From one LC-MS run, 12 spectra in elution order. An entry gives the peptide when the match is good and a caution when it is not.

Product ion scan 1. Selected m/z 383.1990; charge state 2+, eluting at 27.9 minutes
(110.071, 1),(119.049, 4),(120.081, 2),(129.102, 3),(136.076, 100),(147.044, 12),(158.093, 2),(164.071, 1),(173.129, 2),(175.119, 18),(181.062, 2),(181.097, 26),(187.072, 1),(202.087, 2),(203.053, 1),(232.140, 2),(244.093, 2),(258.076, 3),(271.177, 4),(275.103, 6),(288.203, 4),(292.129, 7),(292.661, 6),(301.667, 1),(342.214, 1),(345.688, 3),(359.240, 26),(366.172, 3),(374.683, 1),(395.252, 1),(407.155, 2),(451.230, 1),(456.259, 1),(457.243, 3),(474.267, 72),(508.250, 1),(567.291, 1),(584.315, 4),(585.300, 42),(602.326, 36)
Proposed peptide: YQDAIR
Estimated confidence: 0.99
Runners-up: none found
Error: +2.3 ppm; Measured neutral mass: 764.383 Da
Fragment assignments: 136.076 [Imm-Y]; 474.267 [y4]; 585.300 [y5-NH3]; 602.326 [y5]; 359.240 [y3]; 175.119 [y1]; 292.129 [b2]; 292.661 [y5-H2O^2]; 275.103 [b2-NH3]; 288.203 [y2]; 584.315 [y5-H2O]; 271.177 [y2-NH3]; 457.243 [y4-NH3]; 158.093 [y1-NH3]; 407.155 [b3]; 244.093 [int QD]; 374.683 [prec-NH3^2]; 301.667 [y5^2]; 187.072 [int DA]; 456.259 [y4-H2O]; 342.214 [y3-NH3]

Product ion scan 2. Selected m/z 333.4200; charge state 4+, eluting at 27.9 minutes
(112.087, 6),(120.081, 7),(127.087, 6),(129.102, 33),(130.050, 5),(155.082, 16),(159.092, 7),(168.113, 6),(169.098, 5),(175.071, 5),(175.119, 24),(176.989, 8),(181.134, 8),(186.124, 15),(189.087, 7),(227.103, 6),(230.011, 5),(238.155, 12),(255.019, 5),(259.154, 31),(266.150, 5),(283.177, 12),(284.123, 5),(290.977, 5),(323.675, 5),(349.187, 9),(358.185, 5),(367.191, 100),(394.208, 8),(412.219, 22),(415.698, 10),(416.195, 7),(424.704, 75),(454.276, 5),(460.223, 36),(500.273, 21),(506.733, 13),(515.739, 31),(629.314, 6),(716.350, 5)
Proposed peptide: KGPEADSEWRR
Estimated confidence: 0.99
Runners-up: none found
Error: +6.2 ppm; Measured neutral mass: 1329.651 Da
Fragment assignments: 367.191 [y5^2]; 424.704 [y6^2]; 460.223 [y7^2]; 259.154 [y3^2]; 515.739 [y8-H2O^2]; 175.119 [y1]; 412.219 [b4]; 500.273 [y3-NH3]; 155.082 [int GP]; 186.124 [b2]; 283.177 [b3]; 415.698 [y6-H2O^2]; 394.208 [b4-H2O]; 416.195 [y6-NH3^2]; 159.092 [Imm-W]; 629.314 [y4-NH3]; 168.113 [b2-H2O]; 112.087 [Imm-R-NH3]; 127.087 [int GP-CO]; 227.103 [int PE]; 358.185 [y5-H2O^2]; 284.123 [int GPE]; 266.150 [b3-NH3]; 716.350 [y5-NH3]; 169.098 [b2-NH3]; 323.675 [y4^2]

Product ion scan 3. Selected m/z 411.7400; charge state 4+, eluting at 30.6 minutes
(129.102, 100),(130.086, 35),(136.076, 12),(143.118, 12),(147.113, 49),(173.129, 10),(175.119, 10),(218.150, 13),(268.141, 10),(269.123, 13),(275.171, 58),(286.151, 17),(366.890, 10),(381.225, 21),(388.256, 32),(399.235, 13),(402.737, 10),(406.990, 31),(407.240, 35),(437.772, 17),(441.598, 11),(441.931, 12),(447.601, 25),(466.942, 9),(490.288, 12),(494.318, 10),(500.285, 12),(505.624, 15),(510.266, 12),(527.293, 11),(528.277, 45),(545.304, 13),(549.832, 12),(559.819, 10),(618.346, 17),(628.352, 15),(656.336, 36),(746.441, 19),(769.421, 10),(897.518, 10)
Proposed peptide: ERLEQIKKTELGAK as its M+1 isotope
Estimated confidence: 0.90
Runners-up: none found
Measured neutral mass: 1642.931 Da (M+1 peak)
Fragment assignments: 129.102 [y1-H2O]; 275.171 [y3]; 147.113 [y1]; 528.277 [b4]; 656.336 [b5]; 130.086 [y1-NH3]; 407.240 [prec-NH3^4]; 388.256 [y4]; 406.990 [prec-H2O^4]; 381.225 [b3-H2O]; 746.441 [y7]; 618.346 [y6]; 286.151 [b2]; 437.772 [y8^2]; 628.352 [b10^2]; 218.150 [y2]; 399.235 [b3]; 269.123 [b2-NH3]; 510.266 [b4-H2O]; 500.285 [a4]; 549.832 [y10-NH3^2]; 527.293 [int RLEQ]; 268.141 [b2-H2O]; 769.421 [b6]; 897.518 [b7]; 494.318 [y9^2]

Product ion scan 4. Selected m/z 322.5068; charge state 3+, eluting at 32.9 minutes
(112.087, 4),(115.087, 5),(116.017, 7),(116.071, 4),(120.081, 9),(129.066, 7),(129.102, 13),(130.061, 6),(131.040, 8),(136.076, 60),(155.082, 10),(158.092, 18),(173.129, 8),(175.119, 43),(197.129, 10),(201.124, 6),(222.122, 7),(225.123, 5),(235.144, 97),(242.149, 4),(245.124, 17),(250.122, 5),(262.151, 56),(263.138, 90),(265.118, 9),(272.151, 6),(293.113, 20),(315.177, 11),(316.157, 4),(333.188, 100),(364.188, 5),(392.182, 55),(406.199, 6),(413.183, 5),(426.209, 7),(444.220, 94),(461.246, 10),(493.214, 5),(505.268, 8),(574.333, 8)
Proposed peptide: VYELQASR
Estimated confidence: 0.99
Runners-up: none found
Error: +0.8 ppm; Measured neutral mass: 964.499 Da
Fragment assignments: 333.188 [y3]; 235.144 [a2]; 444.220 [y4-NH3]; 263.138 [b2]; 136.076 [Imm-Y]; 262.151 [y2]; 392.182 [b3]; 175.119 [y1]; 293.113 [int YE]; 158.092 [y1-NH3]; 315.177 [y3-H2O]; 461.246 [y4]; 265.118 [int YE-CO]; 574.333 [y5]; 505.268 [b4]; 222.122 [y4-H2O^2]; 406.199 [int YEL]; 364.188 [a3]; 242.149 [int LQ]; 112.087 [Imm-R-NH3]

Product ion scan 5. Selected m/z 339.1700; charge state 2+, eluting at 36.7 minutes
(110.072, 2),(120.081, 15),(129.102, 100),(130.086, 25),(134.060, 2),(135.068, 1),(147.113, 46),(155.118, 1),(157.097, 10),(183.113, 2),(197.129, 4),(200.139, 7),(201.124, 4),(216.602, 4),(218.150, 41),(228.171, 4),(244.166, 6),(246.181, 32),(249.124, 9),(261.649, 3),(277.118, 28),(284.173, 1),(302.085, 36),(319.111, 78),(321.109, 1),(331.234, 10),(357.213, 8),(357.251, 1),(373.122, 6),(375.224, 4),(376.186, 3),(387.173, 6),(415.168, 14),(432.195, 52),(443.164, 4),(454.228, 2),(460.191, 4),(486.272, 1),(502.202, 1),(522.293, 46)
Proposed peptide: [+43.0058]-MAGEVK
Estimated confidence: 0.95
Runners-up: none found
Error: +5.9 ppm; Measured neutral mass: 676.325 Da
Fragment assignments: 129.102 [y1-H2O]; 147.113 [y1]; 246.181 [y2]; 130.086 [y1-NH3]; 357.213 [y3-H2O]; 375.224 [y3]; 228.171 [y2-H2O]

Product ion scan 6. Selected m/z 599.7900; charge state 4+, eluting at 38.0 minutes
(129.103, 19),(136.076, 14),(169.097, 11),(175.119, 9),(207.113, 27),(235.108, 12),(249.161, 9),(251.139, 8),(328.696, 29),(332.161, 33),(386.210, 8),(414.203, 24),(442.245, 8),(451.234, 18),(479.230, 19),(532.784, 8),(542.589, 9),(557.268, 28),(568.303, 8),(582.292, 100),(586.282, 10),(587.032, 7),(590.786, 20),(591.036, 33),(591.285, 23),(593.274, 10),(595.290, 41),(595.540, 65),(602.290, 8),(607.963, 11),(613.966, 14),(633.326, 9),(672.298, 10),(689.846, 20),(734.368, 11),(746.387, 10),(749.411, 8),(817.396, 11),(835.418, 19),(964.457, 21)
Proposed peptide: RGLDDDRGPWRN[+0.9840]ADDDRIPR
Estimated confidence: 0.80
Runners-up: RGLDDDRGPWRNADDDRIPR as its M+1 isotope, probability 0.05
Either deamidation, or the instrument picked a heavier isotope.
Measured neutral mass: 2395.131 Da
Fragment assignments (first sequence): 595.540 [prec-NH3^4]; 595.290 [prec-H2O^4]; 328.696 [y5^2]; 557.268 [b5]; 964.457 [b9-H2O]; 613.966 [y15^3]; 672.298 [b6]; 175.119 [y1]; 542.589 [b14^3]; 386.210 [y6^2]; 442.245 [b4]

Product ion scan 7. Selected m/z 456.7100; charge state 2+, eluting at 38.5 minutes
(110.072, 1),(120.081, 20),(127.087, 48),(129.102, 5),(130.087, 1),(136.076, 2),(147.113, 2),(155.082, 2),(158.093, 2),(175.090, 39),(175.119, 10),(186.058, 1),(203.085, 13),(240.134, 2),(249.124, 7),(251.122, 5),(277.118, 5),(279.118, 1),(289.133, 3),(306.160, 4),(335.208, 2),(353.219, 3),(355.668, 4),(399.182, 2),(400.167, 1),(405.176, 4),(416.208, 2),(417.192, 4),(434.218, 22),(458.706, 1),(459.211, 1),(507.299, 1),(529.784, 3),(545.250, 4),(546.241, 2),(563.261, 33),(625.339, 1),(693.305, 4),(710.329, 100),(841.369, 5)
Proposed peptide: AMFEQMR
Estimated confidence: 0.90
Runners-up: none found
Error: +6.7 ppm; Measured neutral mass: 911.405 Da
Fragment assignments: 710.329 [y5]; 175.090 [a2]; 563.261 [y4]; 434.218 [y3]; 120.081 [Imm-F]; 203.085 [b2]; 175.119 [y1]; 249.124 [int FE-CO]; 277.118 [int FE]; 251.122 [int MF-CO]; 841.369 [y6]; 306.160 [y2]; 693.305 [y5-NH3]; 405.176 [int FEQ]; 355.668 [y5^2]; 545.250 [y4-H2O]; 417.192 [y3-NH3]; 289.133 [y2-NH3]; 158.093 [y1-NH3]; 416.208 [y3-H2O]; 279.118 [int MF]

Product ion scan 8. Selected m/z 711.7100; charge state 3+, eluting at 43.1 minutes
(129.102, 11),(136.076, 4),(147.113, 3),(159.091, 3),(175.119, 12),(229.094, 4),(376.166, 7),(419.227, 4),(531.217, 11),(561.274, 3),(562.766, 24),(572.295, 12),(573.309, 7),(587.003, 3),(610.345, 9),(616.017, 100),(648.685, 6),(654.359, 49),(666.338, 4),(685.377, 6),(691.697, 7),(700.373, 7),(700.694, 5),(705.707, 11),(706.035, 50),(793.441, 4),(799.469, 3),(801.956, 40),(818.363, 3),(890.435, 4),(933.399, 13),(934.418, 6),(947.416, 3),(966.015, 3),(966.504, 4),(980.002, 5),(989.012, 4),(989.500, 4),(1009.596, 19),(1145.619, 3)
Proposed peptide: GDDSRPGPWRPLVKPGGWR
Estimated confidence: 0.90
Runners-up: none found
Error: +2.5 ppm; Measured neutral mass: 2132.108 Da
Fragment assignments: 616.017 [y16^3]; 706.035 [prec-NH3^3]; 654.359 [y17^3]; 801.956 [y14^2]; 562.766 [b10^2]; 1009.596 [y9]; 175.119 [y1]; 572.295 [y5]; 705.707 [prec-H2O^3]; 531.217 [b5]; 980.002 [b18^2]; 793.441 [y14-NH3^2]; 159.091 [Imm-W]

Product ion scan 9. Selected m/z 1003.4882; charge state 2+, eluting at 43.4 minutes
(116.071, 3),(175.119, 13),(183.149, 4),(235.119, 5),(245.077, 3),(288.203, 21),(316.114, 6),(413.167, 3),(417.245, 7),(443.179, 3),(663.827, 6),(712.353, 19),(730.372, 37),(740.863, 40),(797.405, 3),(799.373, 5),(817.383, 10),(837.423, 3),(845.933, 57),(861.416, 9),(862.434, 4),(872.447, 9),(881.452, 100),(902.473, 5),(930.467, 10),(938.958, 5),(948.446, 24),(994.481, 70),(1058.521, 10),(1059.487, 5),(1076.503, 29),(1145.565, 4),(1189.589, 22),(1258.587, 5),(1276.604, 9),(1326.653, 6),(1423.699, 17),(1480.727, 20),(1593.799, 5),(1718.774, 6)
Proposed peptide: EDAPIGPHLQSMPSEQ[+0.9840]IR
Estimated confidence: 0.99
Runners-up: none found
Error: +2.2 ppm; Measured neutral mass: 2004.962 Da
Fragment assignments: 881.452 [y16^2]; 994.481 [prec-H2O^2]; 845.933 [y15^2]; 740.863 [y13^2]; 730.372 [y6]; 1076.503 [y9]; 948.446 [y8]; 1189.589 [y10]; 288.203 [y2]; 1480.727 [y13]; 712.353 [y12^2]; 1423.699 [y12]; 175.119 [y1]; 817.383 [b8]; 930.467 [b9]; 1058.521 [b10]; 872.447 [y16-H2O^2]; 1276.604 [b12]; 861.416 [y7]; 417.245 [y3]; 1718.774 [b16]; 663.827 [y11^2]; 316.114 [b3]; 1326.653 [y11]; 1059.487 [y9-NH3]; 902.473 [a9]; 235.119 [int PH]; 799.373 [b8-H2O]; 1258.587 [b12-H2O]; 1593.799 [y14]; 938.958 [y17^2]; 1145.565 [b11]; 413.167 [b4]; 837.423 [y15-NH3^2]; 245.077 [b2]; 797.405 [y14^2]; 443.179 [int PSEQ[+0.9840]]

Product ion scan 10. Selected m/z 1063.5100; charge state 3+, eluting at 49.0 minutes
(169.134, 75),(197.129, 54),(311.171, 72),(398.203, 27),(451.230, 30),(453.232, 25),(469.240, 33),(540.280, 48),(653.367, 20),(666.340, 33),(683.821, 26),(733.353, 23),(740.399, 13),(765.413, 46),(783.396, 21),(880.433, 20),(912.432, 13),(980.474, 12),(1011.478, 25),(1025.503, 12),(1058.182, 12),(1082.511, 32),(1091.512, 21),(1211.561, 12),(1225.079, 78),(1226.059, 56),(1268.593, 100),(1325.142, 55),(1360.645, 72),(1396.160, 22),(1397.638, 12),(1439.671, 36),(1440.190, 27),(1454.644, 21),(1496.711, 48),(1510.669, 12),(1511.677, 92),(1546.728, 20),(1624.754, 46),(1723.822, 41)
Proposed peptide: PVNSAALSPNYDHVVLGGGQ[+0.9840]EAMDVTTTSTR
Estimated confidence: 0.99
Runners-up: none found
Error: -0.3 ppm; Measured neutral mass: 3187.508 Da
Fragment assignments: 1268.593 [y24^2]; 1511.677 [y15]; 1225.079 [y23^2]; 169.134 [a2]; 1360.645 [y26^2]; 311.171 [b3]; 1325.142 [y25^2]; 197.129 [b2]; 540.280 [b6]; 1496.711 [y29^2]; 1624.754 [y16]; 765.413 [y7]; 1723.822 [y17]; 1439.671 [y28^2]; 469.240 [b5]; 666.340 [y6]; 1082.511 [y10]; 451.230 [b5-H2O]; 398.203 [b4]; 683.821 [b13^2]; 1011.478 [y9]; 733.353 [b14^2]; 1396.160 [y27^2]; 1454.644 [y14]; 880.433 [y8]; 653.367 [b7]; 740.399 [b8]; 1211.561 [y11]; 980.474 [y19^2]; 1397.638 [y13]

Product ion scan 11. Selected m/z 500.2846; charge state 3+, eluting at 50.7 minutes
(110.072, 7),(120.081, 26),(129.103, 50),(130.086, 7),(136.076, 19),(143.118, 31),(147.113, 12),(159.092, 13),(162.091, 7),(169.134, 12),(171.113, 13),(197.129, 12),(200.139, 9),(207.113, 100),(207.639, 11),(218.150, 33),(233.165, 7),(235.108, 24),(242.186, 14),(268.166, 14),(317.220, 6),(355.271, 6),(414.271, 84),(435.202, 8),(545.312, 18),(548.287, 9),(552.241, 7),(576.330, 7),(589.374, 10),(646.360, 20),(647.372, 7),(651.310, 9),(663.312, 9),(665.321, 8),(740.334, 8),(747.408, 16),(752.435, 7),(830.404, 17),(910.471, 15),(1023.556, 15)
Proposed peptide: SFLKLYTTMPVAK
Estimated confidence: 0.99
Runners-up: none found
Error: +3.6 ppm; Measured neutral mass: 1497.832 Da
Fragment assignments: 207.113 [a2]; 414.271 [y4]; 129.103 [y1-H2O]; 218.150 [y2]; 143.118 [int VA-CO]; 120.081 [Imm-F]; 235.108 [b2]; 646.360 [y6]; 136.076 [Imm-Y]; 545.312 [y5]; 747.408 [y7]; 910.471 [y8]; 1023.556 [y9]; 268.166 [int PVA]; 242.186 [int LK]; 171.113 [int VA]; 197.129 [int PV]; 169.134 [int PV-CO]; 147.113 [y1]; 207.639 [y4^2]; 589.374 [b5]; 200.139 [y2-H2O]; 752.435 [b6]; 130.086 [y1-NH3]; 576.330 [y10^2]; 317.220 [y3]; 355.271 [int LKL]

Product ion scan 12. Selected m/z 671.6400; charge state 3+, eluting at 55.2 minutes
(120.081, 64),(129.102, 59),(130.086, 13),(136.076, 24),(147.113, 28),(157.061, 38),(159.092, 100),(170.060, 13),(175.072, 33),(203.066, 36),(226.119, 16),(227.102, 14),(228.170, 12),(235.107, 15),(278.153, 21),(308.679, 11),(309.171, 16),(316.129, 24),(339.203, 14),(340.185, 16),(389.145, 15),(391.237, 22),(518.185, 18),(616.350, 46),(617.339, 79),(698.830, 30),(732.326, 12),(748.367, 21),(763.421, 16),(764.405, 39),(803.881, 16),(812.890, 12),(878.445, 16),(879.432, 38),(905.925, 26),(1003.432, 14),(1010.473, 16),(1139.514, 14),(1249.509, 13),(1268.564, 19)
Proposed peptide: SDWEVKEEMDFPQ[+0.9840]LMK
Estimated confidence: 0.99
Runners-up: none found
Error: +3.7 ppm; Measured neutral mass: 2011.898 Da
Fragment assignments: 159.092 [Imm-W]; 617.339 [y5]; 120.081 [Imm-F]; 129.102 [y1-H2O]; 764.405 [y6]; 879.432 [y7]; 203.066 [b2]; 175.072 [a2]; 698.830 [y11^2]; 147.113 [y1]; 905.925 [y14^2]; 316.129 [int WE]; 391.237 [y3]; 748.367 [y12^2]; 278.153 [y2]; 1268.564 [y10]; 518.185 [b4]; 803.881 [y13-H2O^2]; 340.185 [int PQ[+0.9840]L]; 1010.473 [y8]; 309.171 [y5^2]; 389.145 [b3]; 1003.432 [b8]; 227.102 [int PQ[+0.9840]]; 1139.514 [y9]; 130.086 [y1-NH3]; 1249.509 [b10]; 812.890 [y13^2]; 228.170 [int VK]

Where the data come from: The sample comes from Homo sapiens. The proteins were cleaved with trypsin. Note that fragmentation was by HCD.